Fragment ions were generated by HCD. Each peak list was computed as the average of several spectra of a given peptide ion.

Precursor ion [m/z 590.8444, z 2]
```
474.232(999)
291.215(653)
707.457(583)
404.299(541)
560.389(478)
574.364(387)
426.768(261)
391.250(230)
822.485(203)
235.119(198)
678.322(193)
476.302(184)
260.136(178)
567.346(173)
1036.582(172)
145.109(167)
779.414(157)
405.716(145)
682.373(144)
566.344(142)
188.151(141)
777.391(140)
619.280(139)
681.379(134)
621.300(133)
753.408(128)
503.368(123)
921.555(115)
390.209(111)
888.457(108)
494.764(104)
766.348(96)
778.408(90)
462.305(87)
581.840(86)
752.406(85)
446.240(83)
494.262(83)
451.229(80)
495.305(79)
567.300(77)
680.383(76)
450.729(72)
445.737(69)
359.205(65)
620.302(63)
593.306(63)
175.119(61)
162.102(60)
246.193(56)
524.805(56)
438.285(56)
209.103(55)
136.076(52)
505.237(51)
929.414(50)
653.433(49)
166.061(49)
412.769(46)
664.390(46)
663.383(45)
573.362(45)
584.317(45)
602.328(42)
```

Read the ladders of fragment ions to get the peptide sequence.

The precursor is at m/z 590.8444, its charge is 2+, and its neutral mass is 1179.674 Da.

Starting from water plus a proton (19.018), the y series reads from the C-terminus:
y1 291.215: +272.197 = K(+144.10)
y2 404.299: +113.084 = L/I
y3 503.368: +99.069 = V
y4 560.389: +57.021 = G
y5 707.457: +147.068 = F
y6 822.485: +115.028 = D
y7 921.555: +99.070 = V
Last y ion to MH+: 259.13 = D with the terminal +144.10

b series, N-terminal residue first, counted from a proton (1.007):
b1 260.136: +259.129 = D with the terminal +144.10
b2 359.205: +99.069 = V
b3 474.232: +115.027 = D
b4 621.300: +147.068 = F
b5 678.322: +57.022 = G
b6 777.391: +99.069 = V
Beyond the last b ion, up to the whole peptide (MH+, less water): 385.28 = possibly K(+144.10) + L/I

The assignment is [+144.1021]-DVDFGVLK[+144.1021], and calculation gives its mass as 1179.674 Da. Note that the steps do not separate L from I.

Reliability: firm
Annotation:
145.109: whole tag
260.136: b1
291.215: y1
359.205: b2
404.299: y2
446.240: a3
474.232: b3
503.368: y3
560.389: y4
581.840: prec-H2O++
593.306: a4
621.300: b4
678.322: b5
707.457: y5
777.391: b6
822.485: y6
921.555: y7